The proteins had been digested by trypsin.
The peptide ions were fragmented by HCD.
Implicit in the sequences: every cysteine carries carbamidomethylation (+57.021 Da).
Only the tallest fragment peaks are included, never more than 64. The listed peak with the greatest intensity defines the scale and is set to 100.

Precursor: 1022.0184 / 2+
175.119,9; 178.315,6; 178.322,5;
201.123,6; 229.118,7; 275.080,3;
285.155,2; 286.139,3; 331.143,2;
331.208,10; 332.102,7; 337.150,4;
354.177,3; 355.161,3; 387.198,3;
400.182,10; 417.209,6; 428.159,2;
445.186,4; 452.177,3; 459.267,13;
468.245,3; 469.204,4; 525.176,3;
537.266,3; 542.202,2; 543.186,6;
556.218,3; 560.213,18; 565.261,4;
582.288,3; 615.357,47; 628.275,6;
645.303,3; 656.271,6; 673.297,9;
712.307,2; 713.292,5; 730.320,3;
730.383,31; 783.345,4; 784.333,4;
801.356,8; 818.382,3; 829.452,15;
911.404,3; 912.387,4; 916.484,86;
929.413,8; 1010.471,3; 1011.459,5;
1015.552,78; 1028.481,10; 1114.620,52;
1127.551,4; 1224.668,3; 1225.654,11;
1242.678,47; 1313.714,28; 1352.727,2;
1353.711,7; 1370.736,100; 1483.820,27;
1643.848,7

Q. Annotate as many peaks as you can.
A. 175.119 [y(1)], 331.208 [y(3)], 459.267 [y(4)], 615.357 [y(6)], 730.383 [y(7)], 829.452 [y(8)], 916.484 [y(9)], 1015.552 [y(10)], 1114.620 [y(11)], 1242.678 [y(12)], 1313.714 [y(13)], 1370.736 [y(14)], 1483.820 [y(15)], 1643.848 [y(16)], 229.118 [b(2)], 286.139 [b(3)], 400.182 [b(4)], 560.213 [b(5)], 673.297 [b(6)], 730.320 [b(7)], 801.356 [b(8)], 929.413 [b(9)], 1028.481 [b(10)], 1127.551 [b(11)], 1224.668 [y(12)-H2O], 1225.654 [y(12)-NH3], 1352.727 [y(14)-H2O], 1353.711 [y(14)-NH3], 542.202 [b(5)-H2O], 543.186 [b(5)-NH3], 656.271 [b(6)-NH3], 712.307 [b(7)-H2O], 713.292 [b(7)-NH3], 783.345 [b(8)-H2O], 784.333 [b(8)-NH3], 911.404 [b(9)-H2O], 912.387 [b(9)-NH3], 1010.471 [b(10)-H2O], 1011.459 [b(10)-NH3], 201.123 [a(2)], 645.303 [a(6)], 275.080 [int NC], 285.155 [int LGN], 331.143 [int CLG], 332.102 [int GNC], 445.186 [int LGNC]

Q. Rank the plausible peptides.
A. DLGNCLGAQVVSVDGVQGVR
Probability correct: 99%

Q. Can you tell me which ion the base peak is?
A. The peak at m/z 1370.736 is the ion y(14), which here means the last 14 residues (GAQVVSVDGVQGVR), charge 1+.

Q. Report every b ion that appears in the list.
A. b2, b3, b4, b5, b6, b7, b8, b9, b10 and b11.

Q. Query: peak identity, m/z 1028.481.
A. The m/z 1028.481 peak is b(10), meaning the first 10 residues (DLGNCLGAQV), charge 1+.

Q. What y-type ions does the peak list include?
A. y1, y3, y4, y6, y7, y8, y9, y10, y11, y12, y13, y14, y15 and y16.